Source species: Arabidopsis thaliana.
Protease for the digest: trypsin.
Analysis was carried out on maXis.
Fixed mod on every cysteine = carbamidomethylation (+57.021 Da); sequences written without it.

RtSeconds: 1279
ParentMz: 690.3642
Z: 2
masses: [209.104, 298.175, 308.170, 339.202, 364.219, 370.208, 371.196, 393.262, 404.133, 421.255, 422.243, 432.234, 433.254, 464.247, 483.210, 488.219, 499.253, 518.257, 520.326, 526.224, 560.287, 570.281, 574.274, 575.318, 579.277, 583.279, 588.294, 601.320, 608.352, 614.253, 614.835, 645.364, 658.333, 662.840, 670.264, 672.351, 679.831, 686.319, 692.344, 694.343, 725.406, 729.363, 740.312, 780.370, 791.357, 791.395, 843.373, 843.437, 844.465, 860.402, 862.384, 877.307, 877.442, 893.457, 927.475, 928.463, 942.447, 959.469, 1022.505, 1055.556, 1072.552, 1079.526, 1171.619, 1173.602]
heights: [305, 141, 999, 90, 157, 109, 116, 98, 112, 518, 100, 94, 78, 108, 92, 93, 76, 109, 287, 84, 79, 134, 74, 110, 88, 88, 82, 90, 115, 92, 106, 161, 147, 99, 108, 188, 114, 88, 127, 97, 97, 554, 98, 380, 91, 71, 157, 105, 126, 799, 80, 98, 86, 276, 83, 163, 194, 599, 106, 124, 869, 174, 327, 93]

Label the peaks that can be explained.
672.351 (y6), 729.363 (y7), 860.402 (y8), 959.469 (y9), 1072.552 (y10), 1171.619 (y11), 209.104 (b2), 308.170 (b3), 421.255 (b4), 520.326 (b5), 843.373 (y8-NH3), 942.447 (y9-NH3), 393.262 (a4)

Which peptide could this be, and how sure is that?
AHVIVMGATNRPN
How sure: very strong, 99%

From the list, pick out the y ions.
y6, y7, y8, y9, y10 and y11.

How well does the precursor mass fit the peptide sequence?
By calculation the m/z is 690.3643, which means an error of -0.1 ppm.